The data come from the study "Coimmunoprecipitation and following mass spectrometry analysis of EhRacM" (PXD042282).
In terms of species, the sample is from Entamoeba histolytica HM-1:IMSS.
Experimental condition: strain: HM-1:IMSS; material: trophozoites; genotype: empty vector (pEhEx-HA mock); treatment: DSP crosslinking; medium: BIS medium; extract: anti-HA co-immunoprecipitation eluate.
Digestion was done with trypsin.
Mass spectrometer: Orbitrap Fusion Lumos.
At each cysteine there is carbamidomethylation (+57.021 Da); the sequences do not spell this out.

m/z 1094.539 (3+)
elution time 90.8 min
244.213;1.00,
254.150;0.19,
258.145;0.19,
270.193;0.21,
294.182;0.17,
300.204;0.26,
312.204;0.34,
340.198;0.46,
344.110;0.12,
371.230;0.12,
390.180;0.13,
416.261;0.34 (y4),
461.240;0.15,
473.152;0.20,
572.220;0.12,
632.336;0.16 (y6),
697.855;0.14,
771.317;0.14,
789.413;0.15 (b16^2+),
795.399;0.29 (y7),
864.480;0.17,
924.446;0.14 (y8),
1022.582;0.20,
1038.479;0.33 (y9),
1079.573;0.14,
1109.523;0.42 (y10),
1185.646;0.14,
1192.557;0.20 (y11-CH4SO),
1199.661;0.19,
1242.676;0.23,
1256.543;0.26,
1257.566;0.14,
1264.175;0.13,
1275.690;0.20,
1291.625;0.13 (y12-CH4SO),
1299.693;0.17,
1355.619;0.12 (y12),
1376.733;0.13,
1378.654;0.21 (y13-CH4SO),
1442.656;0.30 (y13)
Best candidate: AIADTGLDVLVHATEAYVSVM[+15.9949]ANEYTDGLAR
Chance of being right: 90%
PTMs: oxidation on M21
Molecular formula: C142H225N37O50S
Monoisotopic mass: 3280.5922 Da
Share of listed intensity explained: 32%
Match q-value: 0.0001
Order not shown by the fragments: A1-A16, Y17-V18, V20-M21, T26-D27, G28-R31